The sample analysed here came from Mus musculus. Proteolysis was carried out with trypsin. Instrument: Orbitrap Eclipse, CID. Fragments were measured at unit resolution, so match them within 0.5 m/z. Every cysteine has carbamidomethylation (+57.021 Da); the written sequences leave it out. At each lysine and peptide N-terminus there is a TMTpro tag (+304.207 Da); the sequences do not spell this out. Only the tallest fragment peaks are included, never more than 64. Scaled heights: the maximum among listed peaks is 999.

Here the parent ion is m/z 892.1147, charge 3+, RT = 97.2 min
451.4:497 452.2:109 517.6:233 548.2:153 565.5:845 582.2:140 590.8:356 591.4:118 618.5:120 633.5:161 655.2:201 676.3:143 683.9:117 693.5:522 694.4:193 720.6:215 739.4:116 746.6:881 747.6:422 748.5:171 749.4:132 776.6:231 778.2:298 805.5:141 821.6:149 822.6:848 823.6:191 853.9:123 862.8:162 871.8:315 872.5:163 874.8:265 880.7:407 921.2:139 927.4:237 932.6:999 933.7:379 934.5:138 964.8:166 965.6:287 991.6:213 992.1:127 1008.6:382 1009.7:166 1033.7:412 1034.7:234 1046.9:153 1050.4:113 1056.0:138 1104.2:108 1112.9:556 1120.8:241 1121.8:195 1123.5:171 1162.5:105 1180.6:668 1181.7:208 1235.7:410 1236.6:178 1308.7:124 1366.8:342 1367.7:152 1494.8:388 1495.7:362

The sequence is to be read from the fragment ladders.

The precursor has m/z 892.1147 and charge 3+, which gives a neutral mass of 2673.322 Da.

With water plus a proton (19.018) as the starting point, the y ladder from the C-terminus reads:
y1 451.4: +432.4 = K(+304.21)
y2 565.5: +114.1 = N
y3 693.5: +128.0 = Q
y4 822.6: +129.1 = E
y 1008.6: +186.0 = a gap consistent with W, or A + D, or E + G, or S + V
y 1123.5: +114.9 = D
y 1180.6: +57.1 = G
y 1308.7: +128.1 = Q
From the last y ion to the intact peptide (MH+): 1365.6 = a stretch of undetermined residues

b ladder as read from the N-terminus, with a proton (1.007) as the base:
b 633.5: +632.5 = a stretch of undetermined residues
b 746.6: +113.1 = L/I
b 932.6: +186.0 = W
b 1033.7: +101.1 = T
b 1120.8: +87.1 = S
b 1235.7: +114.9 = D
b 1366.8: +131.1 = M
b 1494.8: +128.0 = Q

These steps get as far as <632.5>LWTSDMQGD<186.0>EQNK, leaving the gaps open. Leu and Ile weigh the same, so both are written L.

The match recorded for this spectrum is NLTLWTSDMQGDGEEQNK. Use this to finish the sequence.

The gap of 632.5 is (tmtpro)-NLT, calculated 632.382.
The gap of 186.0 is GE, calculated 186.064.
The whole peptide comes to 2673.320 Da, against 2673.322 measured.

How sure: 0.99
Ions assigned:
y1+ 451.4
y2+ 565.5
y3+ 693.5
y4+ 822.6
y6+ 1008.6
y7+ 1123.5
y8+ 1180.6
y8++ 590.8
y9+ 1308.7
y9++ 655.2
y10++ 720.6
y11++ 778.2
y12++ 821.6
y13++ 871.8
b3+ 633.5
b4+ 746.6
b5+ 932.6
b6+ 1033.7
b7+ 1120.8
b8+ 1235.7
b9+ 1366.8
b9++ 683.9
b10+ 1494.8
b11++ 776.6
b17++ 1112.9
y4-NH3+ 805.5
b13++ or y13-H2O++ 862.8
b15++ or y6-NH3+ 991.6
y1+ M+1 452.2
y3+ M+1 694.4
b4+ M+1 747.6
y4+ M+1 823.6
b5+ M+1 933.7
y6+ M+1 1009.7
b6+ M+1 1034.7
b7+ M+1 1121.8
y8+ M+1 1181.7
b8+ M+1 1236.6
b9+ M+1 1367.7
b10+ M+1 1495.7